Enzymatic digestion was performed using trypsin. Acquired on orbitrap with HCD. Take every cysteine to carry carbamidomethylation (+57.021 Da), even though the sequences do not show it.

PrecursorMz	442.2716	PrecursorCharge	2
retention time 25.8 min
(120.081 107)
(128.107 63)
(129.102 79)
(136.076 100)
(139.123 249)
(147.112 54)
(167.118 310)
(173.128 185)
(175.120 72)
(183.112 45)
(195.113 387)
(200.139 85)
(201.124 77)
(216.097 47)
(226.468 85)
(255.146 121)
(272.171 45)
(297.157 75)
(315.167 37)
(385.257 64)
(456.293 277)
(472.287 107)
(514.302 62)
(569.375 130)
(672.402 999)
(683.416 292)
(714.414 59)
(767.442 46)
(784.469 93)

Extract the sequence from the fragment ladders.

Converting the precursor at m/z 442.2716 (2+) to neutral mass gives 882.529 Da.

In the y series, reading runs from the C-terminus and begins at water plus a proton (19.018):
y1 175.120: +156.102 = R
y2 272.171: +97.051 = P
y3 385.257: +113.086 = L/I
y4 456.293: +71.036 = A
y5 569.375: +113.082 = L/I
y6 683.416: +114.041 = N
y7 784.469: +101.053 = T
MH+ exceeds the last y ion by 99.07, corresponding to V

Start at 1.007 (a proton) and follow the b series from the N-terminus:
b2 201.124: +200.117 = a gap, perhaps L/I + S, or T + V
b3 315.167: +114.043 = N

Answer: the peptide is VTNIALPR, with calculated mass 882.529 Da. The mass differences alone cannot distinguish L from I.

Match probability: 99%
Fragment annotation: 173.128 a2 | 175.120 y1 | 183.112 b2-H2O | 201.124 b2 | 255.146 y2-NH3 | 272.171 y2 | 297.157 b3-H2O | 315.167 b3 | 385.257 y3 | 456.293 y4 | 569.375 y5 | 683.416 y6 | 767.442 y7-NH3 | 784.469 y7